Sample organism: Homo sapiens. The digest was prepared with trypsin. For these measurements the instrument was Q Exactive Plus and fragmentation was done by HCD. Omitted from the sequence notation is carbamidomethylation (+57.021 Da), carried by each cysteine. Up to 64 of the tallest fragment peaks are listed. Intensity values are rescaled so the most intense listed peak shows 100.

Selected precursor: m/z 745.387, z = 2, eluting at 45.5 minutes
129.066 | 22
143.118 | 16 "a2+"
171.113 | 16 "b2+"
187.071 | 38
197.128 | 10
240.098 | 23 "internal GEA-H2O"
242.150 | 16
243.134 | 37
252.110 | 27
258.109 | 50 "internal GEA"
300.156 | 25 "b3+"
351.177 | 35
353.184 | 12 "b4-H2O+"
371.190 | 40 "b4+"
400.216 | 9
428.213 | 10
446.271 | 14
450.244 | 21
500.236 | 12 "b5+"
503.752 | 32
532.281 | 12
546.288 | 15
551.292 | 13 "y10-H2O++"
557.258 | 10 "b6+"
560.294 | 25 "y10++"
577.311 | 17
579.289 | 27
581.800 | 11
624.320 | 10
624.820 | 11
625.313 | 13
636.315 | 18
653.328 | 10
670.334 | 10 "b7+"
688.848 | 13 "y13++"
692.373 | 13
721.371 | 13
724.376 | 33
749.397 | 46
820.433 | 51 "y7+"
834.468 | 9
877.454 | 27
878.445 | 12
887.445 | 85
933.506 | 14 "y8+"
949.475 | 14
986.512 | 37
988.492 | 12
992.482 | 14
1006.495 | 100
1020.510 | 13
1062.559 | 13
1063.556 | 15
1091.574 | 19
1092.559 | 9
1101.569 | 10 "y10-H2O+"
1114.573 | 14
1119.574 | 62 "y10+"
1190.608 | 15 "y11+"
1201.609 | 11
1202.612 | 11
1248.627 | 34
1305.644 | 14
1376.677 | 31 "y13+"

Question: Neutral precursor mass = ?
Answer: The calculation (m/z − 1.00728) × 2 returns 1488.759 Da.

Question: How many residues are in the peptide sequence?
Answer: Residue count: 14.

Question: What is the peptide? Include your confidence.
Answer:
1. LGEAEGLM(ox)KVEAAR (high)